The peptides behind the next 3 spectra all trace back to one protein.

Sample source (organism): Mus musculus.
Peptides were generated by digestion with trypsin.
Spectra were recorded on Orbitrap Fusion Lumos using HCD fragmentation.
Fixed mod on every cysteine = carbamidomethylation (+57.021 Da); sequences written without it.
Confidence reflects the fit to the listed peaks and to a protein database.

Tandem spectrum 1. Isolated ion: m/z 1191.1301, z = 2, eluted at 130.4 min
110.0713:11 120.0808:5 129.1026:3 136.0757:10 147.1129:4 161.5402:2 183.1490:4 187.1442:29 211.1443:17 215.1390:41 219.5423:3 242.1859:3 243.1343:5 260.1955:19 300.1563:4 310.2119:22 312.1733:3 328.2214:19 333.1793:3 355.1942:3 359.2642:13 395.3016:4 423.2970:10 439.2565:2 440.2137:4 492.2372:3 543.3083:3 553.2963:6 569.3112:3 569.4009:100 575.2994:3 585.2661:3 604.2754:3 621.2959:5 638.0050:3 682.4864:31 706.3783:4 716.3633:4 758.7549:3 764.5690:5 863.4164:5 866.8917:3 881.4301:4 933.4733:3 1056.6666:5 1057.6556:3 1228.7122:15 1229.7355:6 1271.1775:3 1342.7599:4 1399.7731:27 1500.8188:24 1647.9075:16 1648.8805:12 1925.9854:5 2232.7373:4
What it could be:
1. TLLEGGYFTGNGDSSTVLPLVLK	almost certain
Assignments:
110.0713 11 unassigned
120.0808 5 imm. F
129.1026 3 y1-H2O
136.0757 10 imm. Y
147.1129 4 y1
161.5402 2 unassigned
183.1490 4 internal LP-CO
187.1442 29 a2
211.1443 17 internal LP
215.1390 41 b2
219.5423 3 unassigned
242.1859 3 y2-H2O
243.1343 5 internal LE
260.1955 19 y2
300.1563 4 internal LEG
310.2119 22 b3-H2O
312.1733 3 unassigned
328.2214 19 b3
333.1793 3 unassigned
355.1942 3 unassigned
359.2642 13 y3
395.3016 4 unassigned
423.2970 10 internal VLPL
439.2565 2 b4-H2O
440.2137 4 unassigned
492.2372 3 unassigned
543.3083 3 unassigned
553.2963 6 b6-H2O
569.3112 3 unassigned
569.4009 100 y5
575.2994 3 unassigned
585.2661 3 unassigned
604.2754 3 unassigned
621.2959 5 unassigned
638.0050 3 unassigned
682.4864 31 y6
706.3783 4 unassigned
716.3633 4 b7-H2O
758.7549 3 unassigned
764.5690 5 unassigned
863.4164 5 b8-H2O
866.8917 3 unassigned
881.4301 4 b8
933.4733 3 unassigned
1056.6666 5 y10
1057.6556 3 unassigned
1228.7122 15 y12
1229.7355 6 unassigned
1271.1775 3 unassigned
1342.7599 4 y13
1399.7731 27 y14
1500.8188 24 y15
1647.9075 16 y16
1648.8805 12 unassigned
1925.9854 5 unassigned
2232.7373 4 unassigned

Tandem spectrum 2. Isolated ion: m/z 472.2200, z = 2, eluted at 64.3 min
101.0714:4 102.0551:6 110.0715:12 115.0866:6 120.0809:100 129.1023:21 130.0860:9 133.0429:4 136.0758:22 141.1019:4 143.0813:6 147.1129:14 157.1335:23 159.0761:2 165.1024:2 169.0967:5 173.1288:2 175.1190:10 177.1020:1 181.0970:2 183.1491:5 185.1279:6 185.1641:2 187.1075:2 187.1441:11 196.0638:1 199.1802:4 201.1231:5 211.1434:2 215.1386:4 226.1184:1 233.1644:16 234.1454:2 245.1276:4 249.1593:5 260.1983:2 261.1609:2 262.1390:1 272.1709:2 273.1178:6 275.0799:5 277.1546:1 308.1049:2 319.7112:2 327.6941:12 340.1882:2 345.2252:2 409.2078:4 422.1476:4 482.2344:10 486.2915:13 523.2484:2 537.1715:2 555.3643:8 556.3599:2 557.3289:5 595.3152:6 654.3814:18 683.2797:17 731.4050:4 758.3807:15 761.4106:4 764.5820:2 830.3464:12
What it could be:
1. LFCNFDK	almost certain
Assignments:
101.0714 4 unassigned
102.0551 6 unassigned
110.0715 12 unassigned
115.0866 6 unassigned
120.0809 100 imm. F
129.1023 21 y1-H2O
130.0860 9 y1-NH3
133.0429 4 imm. C(cam)
136.0758 22 unassigned
141.1019 4 unassigned
143.0813 6 unassigned
147.1129 14 y1
157.1335 23 unassigned
159.0761 2 unassigned
165.1024 2 unassigned
169.0967 5 unassigned
173.1288 2 unassigned
175.1190 10 unassigned
177.1020 1 unassigned
181.0970 2 unassigned
183.1491 5 unassigned
185.1279 6 unassigned
185.1641 2 unassigned
187.1075 2 unassigned
187.1441 11 unassigned
196.0638 1 unassigned
199.1802 4 unassigned
201.1231 5 unassigned
211.1434 2 unassigned
215.1386 4 unassigned
226.1184 1 unassigned
233.1644 16 a2
234.1454 2 unassigned
245.1276 4 unassigned
249.1593 5 unassigned
260.1983 2 unassigned
261.1609 2 b2
262.1390 1 y2
272.1709 2 unassigned
273.1178 6 unassigned
275.0799 5 unassigned
277.1546 1 unassigned
308.1049 2 unassigned
319.7112 2 unassigned
327.6941 12 unassigned
340.1882 2 unassigned
345.2252 2 unassigned
409.2078 4 y3
422.1476 4 internal FCN
482.2344 10 unassigned
486.2915 13 unassigned
523.2484 2 y4
537.1715 2 internal CNFD
555.3643 8 unassigned
556.3599 2 unassigned
557.3289 5 unassigned
595.3152 6 unassigned
654.3814 18 unassigned
683.2797 17 y5
731.4050 4 unassigned
758.3807 15 unassigned
761.4106 4 unassigned
764.5820 2 unassigned
830.3464 12 y6

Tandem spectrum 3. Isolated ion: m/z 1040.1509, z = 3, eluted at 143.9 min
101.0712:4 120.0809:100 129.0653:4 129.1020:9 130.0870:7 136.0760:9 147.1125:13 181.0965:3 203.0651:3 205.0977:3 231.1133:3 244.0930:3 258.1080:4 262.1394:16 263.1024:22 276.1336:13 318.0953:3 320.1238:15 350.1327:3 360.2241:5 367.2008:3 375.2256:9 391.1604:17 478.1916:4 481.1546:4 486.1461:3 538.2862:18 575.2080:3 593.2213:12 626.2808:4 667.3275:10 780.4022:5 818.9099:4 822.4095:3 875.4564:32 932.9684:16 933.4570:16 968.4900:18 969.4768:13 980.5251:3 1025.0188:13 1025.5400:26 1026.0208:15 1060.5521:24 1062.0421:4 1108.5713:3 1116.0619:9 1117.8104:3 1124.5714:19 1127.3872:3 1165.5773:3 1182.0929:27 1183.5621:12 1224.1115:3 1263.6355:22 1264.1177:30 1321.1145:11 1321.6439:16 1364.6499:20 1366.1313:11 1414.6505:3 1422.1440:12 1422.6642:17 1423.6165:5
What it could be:
1. AGFDSDYDQALADIRENEQSLLEYLDK	almost certain
Assignments:
101.0712 4 a2
120.0809 100 imm. F
129.0653 4 b2
129.1020 9 y1-H2O
130.0870 7 y1-NH3
136.0760 9 imm. Y
147.1125 13 y1
181.0965 3 unassigned
203.0651 3 internal DS
205.0977 3 internal GF
231.1133 3 unassigned
244.0930 3 internal DQ
258.1080 4 internal EQ
262.1394 16 y2
263.1024 22 internal FD
276.1336 13 b3
318.0953 3 internal DSD
320.1238 15 internal GFD
350.1327 3 internal FDS
360.2241 5 unassigned
367.2008 3 unassigned
375.2256 9 y3
391.1604 17 b4
478.1916 4 b5
481.1546 4 internal DSDY
486.1461 3 unassigned
538.2862 18 y4
575.2080 3 b6-H2O
593.2213 12 b6
626.2808 4 unassigned
667.3275 10 y5
780.4022 5 y6
818.9099 4 y13++
822.4095 3 unassigned
875.4564 32 y14++
932.9684 16 y15++
933.4570 16 unassigned
968.4900 18 y16++
969.4768 13 unassigned
980.5251 3 y8
1025.0188 13 y17++
1025.5400 26 unassigned
1026.0208 15 unassigned
1060.5521 24 y18++
1062.0421 4 unassigned
1108.5713 3 y9
1116.0619 9 y19-NH3++
1117.8104 3 unassigned
1124.5714 19 y19++
1127.3872 3 unassigned
1165.5773 3 unassigned
1182.0929 27 y20++
1183.5621 12 unassigned
1224.1115 3 unassigned
1263.6355 22 y21++
1264.1177 30 unassigned
1321.1145 11 y22++
1321.6439 16 unassigned
1364.6499 20 y23++
1366.1313 11 unassigned
1414.6505 3 unassigned
1422.1440 12 y24++
1422.6642 17 unassigned
1423.6165 5 unassigned

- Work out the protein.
  DNA mismatch repair protein Msh6 (Msh6, P54276).

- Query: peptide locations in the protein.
  TLLEGGYFTGNGDSSTVLPLVLK (635-657), AGFDSDYDQALADIRENEQSLLEYLDK (928-954), LFCNFDK (1033-1039).

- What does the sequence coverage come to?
  Out of 1358 residues, 57; that is 4%.